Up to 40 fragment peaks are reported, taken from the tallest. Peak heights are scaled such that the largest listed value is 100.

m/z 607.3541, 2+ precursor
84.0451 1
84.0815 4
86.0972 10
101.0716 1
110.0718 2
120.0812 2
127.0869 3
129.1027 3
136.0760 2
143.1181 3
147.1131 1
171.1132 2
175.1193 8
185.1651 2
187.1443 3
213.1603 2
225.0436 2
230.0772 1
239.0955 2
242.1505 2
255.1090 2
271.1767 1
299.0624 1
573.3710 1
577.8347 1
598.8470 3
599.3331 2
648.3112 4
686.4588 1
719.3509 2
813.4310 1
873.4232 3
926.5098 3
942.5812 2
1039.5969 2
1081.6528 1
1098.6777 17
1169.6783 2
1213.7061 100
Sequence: DRQQLTALIR
Conf.: 99%
Modified residues: none | Chemical formula: C51H92N18O16 | Precursor mass error: -0.2 ppm | Intensity explained: 75% | Bond coverage: 7 of 9 | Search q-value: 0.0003 | Precursor neutral mass: 1212.694 Da
Labelled peaks: {"Q-NH3 immonium": 84.0451, "L/I immonium": 86.0972, "Q immonium": 101.0716, "y1": 175.1193, "b2-NH3": 255.1090, "y2-NH3": 271.1767, "y5": 573.3710, "precursor-NH3(2+)": 598.8470, "y6": 686.4588, "b7": 813.4310, "b8": 926.5098, "y8": 942.5812, "b9": 1039.5969, "y9-NH3": 1081.6528, "y9": 1098.6777, "precursor": 1213.7061}

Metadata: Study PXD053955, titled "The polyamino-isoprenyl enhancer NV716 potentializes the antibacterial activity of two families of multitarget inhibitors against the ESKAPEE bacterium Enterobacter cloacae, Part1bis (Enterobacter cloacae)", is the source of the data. The sample was prepared from Enterobacter cloacae. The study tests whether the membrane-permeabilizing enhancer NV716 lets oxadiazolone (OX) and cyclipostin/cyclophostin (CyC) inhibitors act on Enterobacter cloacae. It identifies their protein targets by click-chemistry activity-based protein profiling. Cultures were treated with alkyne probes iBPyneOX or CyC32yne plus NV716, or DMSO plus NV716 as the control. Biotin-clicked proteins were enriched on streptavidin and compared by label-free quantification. Sample conditions: strain: ATCC 23355; material: cell lysate; extract: streptavidin enrichment of click-labelled proteins. Digestion enzyme: trypsin. Instrument of acquisition: Q Exactive Plus. These are deconvoluted peaks, so an ion of higher charge, the precursor included, can appear at its 1+ m/z.